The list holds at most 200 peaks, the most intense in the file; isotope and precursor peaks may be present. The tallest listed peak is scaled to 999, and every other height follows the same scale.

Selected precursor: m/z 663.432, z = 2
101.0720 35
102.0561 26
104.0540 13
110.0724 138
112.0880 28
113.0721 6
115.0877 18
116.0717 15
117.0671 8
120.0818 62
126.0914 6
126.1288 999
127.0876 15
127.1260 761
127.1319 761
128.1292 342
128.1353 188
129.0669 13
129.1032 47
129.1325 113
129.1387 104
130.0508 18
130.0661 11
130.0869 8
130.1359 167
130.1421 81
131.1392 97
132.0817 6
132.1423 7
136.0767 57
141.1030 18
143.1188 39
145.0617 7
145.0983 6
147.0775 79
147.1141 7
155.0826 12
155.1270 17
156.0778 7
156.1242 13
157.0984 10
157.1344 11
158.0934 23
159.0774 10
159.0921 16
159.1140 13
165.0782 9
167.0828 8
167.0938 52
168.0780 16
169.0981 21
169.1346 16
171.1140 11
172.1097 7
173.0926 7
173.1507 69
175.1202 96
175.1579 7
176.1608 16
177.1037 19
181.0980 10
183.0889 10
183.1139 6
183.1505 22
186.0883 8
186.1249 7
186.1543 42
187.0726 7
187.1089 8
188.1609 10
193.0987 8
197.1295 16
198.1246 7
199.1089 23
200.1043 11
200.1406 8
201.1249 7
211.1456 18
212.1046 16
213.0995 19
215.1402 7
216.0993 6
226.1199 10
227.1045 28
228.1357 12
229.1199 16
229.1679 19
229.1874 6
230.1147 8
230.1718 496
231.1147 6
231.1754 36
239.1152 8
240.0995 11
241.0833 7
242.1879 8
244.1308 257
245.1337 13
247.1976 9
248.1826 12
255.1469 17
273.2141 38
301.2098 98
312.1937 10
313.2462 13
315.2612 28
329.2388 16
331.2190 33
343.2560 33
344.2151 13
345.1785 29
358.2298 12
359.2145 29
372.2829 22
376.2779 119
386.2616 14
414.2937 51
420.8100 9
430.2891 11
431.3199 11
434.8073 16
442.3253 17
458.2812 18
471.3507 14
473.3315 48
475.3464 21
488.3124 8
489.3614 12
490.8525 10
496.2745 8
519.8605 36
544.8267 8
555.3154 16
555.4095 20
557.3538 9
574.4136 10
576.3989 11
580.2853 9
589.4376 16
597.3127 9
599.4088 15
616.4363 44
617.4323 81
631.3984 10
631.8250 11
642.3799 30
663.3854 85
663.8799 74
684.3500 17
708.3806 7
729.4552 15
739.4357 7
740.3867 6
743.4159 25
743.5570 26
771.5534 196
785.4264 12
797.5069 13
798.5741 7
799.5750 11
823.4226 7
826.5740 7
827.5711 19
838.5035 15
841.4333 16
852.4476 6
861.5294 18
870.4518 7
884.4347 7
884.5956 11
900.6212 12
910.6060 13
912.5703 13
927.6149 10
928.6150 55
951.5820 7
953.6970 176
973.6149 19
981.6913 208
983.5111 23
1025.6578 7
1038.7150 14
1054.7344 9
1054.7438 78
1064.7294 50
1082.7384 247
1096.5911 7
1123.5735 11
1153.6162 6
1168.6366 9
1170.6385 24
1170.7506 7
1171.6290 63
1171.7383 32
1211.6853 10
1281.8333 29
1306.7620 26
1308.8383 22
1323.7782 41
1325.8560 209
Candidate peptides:
1. [TMT6plex]-ALK[TMT6plex]PITPQ (99%)
Mods: a TMT 6/10/11-plex tag on the N-terminus and a TMT 6/10/11-plex tag on K3 | Elemental formula: C56[13C]8H110N12[15N]2O15 | Calculated monoisotopic mass: 1324.8484 Da | Bond coverage: 7 of 7 | Taxon: Cupriavidus necator | Precursor neutral mass: 1324.849 Da | Termini: one end was not made by the enzyme
Marked peaks:
  147.0775 y1
  244.1308 y2
  345.1785 y3
  555.3154 y5
  912.5703 y6
  1025.6578 y7
  301.2098 b1
  414.2937 b2
  771.5534 b3
  434.8073 b4^2+
  981.6913 b5
  1082.7384 b6
  129.0669 y1-H2O
  226.1199 y2-H2O
  227.1045 y2-NH3
  1064.7294 b6-H2O
  273.2141 a1
  743.5570 a3
  953.6970 a5
  1054.7438 a6
  1325.8560 prec
  312.1937 int. PIT
  101.0720 Q immonium
  230.1718 tag ion
  126.1288 reporter
  127.1260 reporter
  127.1319 reporter
  128.1292 reporter
  128.1353 reporter
  129.1325 reporter
  129.1387 reporter
  130.1359 reporter
  130.1421 reporter
  131.1392 reporter
  132.1423 reporter iso1
  231.1754 tag ion iso1
  245.1337 y2 iso1

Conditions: Organism of origin: Cupriavidus necator H16. Sample conditions: strain: H16; material: cells. The digestion used trypsin. The mass spectrometer used for acquisition was Q Exactive. Fragments with a clear isotope pattern were recalculated as singly charged ions.